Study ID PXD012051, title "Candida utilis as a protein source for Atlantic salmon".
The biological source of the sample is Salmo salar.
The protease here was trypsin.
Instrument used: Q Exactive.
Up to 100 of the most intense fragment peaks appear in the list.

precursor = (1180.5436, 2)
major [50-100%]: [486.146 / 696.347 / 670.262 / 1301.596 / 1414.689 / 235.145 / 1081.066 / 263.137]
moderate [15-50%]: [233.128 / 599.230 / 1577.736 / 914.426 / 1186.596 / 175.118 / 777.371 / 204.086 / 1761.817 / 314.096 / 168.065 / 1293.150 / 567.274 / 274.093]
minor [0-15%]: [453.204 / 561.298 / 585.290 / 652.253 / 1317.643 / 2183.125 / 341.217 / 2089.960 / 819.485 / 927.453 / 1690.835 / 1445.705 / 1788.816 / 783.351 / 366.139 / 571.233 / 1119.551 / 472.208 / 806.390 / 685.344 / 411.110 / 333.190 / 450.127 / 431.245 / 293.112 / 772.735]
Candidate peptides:
  TN(-17.03)DDGIALYIC(+57.02)NLHSEVESAR	70%
Neutral mass: 2359.073 Da
Fragment ions: 486.146 [b5], 670.262 [b7], 1301.596 [y11], 1414.689 [y12], 599.230 [b6], 1577.736 [y13], 914.426 [y8], 175.118 [y1], 777.371 [y7], 314.096 [b3], 561.298 [y5], 652.253 [b7-H2O], 1690.835 [y14], 783.351 [b8], 571.233 [a6], 411.110 [b4-H2O], 333.190 [y3]